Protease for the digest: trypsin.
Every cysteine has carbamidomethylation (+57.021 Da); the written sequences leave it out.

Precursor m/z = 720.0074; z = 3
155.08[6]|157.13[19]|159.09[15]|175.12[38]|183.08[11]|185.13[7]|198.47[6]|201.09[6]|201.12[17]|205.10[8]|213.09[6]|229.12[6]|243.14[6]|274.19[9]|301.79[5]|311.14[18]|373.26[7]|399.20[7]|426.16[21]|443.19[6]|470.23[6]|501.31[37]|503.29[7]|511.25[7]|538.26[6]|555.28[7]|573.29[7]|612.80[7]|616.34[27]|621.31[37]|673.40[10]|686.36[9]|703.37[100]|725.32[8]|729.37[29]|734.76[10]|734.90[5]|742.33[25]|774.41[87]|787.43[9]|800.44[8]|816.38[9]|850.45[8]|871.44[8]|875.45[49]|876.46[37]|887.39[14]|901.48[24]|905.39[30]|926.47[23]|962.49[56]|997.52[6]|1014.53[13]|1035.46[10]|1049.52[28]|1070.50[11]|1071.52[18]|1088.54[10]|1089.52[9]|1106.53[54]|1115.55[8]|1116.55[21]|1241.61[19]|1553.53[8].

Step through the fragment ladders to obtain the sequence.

Precursor: m/z 720.0074; charge: 3+; neutral mass: 2157.000 Da.

y fragments, read from the C-terminus, starting with one water and one proton (19.018):
y1 175.12: +156.10 = R
y2 274.19: +99.07 = V
y3 373.26: +99.07 = V
y4 501.31: +128.05 = Q
y5 616.34: +115.03 = D
y6 703.37: +87.03 = S
y7 774.41: +71.04 = A
y8 875.45: +101.04 = T
y9 962.49: +87.04 = S
y10 1049.52: +87.03 = S
y11 1106.53: +57.01 = G
Gap from the last y ion to MH+: 1051.48 = a stretch of undetermined residues

Take a proton (1.007) as the start and read the b series from the N-terminus:
b? 443.19: +442.18 = a stretch of undetermined residues
b? 742.33: +299.14 = a stretch of undetermined residues
b? 905.39: +163.06 = Y

Given the precursor mass, the b ion at 905.39 and the y ion at 1106.53 break bonds that are 147.09 apart: F

Putting the steps together: (442.18 Da)(299.14 Da)YFGSSTASDQVVR. This is not a full sequence.

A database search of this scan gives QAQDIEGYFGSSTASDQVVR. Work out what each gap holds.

442.18 Da is QAQD, whose residues add up to 442.181.
299.14 Da is IEG, whose residues add up to 299.148.
Its calculated mass is 2156.997 Da, and the precursor gives 2157.000.

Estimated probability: 0.99
Peak labels: y1 (175.12); b2-NH3 (183.08); internal-DI-CO (201.12); internal-FG (205.10); internal-DI (229.12); internal-IE (243.14); y2 (274.19); b3-NH3 (311.14); y3 (373.26); b4-NH3 (426.16); b4 (443.19); y4 (501.31); b5-H2O (538.26); y5 (616.34); y6 (703.37); b7 (742.33); y7 (774.41); y8 (875.45); b8-H2O (887.39); b8 (905.39); y9 (962.49); b9-NH3 (1035.46); y10 (1049.52); y11-H2O (1088.54); y11-NH3 (1089.52); y11 (1106.53)